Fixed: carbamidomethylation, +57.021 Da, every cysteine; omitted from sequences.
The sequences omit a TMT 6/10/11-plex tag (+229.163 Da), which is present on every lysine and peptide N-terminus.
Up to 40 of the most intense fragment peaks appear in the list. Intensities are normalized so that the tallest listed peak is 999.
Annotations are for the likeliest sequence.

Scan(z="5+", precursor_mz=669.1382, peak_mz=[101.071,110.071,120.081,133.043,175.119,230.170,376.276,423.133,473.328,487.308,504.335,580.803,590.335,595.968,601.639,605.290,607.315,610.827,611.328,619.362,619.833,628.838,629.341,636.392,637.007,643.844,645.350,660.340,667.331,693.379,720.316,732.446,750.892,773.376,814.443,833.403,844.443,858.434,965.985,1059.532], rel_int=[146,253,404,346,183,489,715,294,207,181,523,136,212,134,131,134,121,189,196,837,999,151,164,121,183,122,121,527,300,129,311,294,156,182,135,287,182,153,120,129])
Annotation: 101.071: imm. Q, 110.071: imm. H, 120.081: imm. F, 133.043: imm. C(cam), 230.170: whole tag, 376.276: y1, 423.133: int(CFD), 487.308: y2-NH3, 504.335: y2, 601.639: b14+++, 619.362: y3, 643.844: b9++, 660.340: b4, 693.379: b10++, 732.446: y4, 750.892: b11++, 858.434: b13++, 965.985: b15++
Call: SVEDVRPHHVDTNSQSACFDVIDQK, probability 0.90
Theoretical neutral mass: 3340.6512 Da
Error: +1.0 ppm
Intensity explained: 55%
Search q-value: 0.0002
Observed mass: 3340.655 Da

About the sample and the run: Sample from Rattus norvegicus. Experimental condition: strain: INS-1E; material: cell lysate; medium: Krebs-Ringer bicarbonate HEPES buffer; extract: TiO2 phosphopeptide-enriched; multiplexed conditions: high glucose 16.7 mM and low glucose 2.5 mM at 5, 30 and 60 min. Enzymatic digestion was performed using trypsin. MS instrument: LTQ Orbitrap Elite.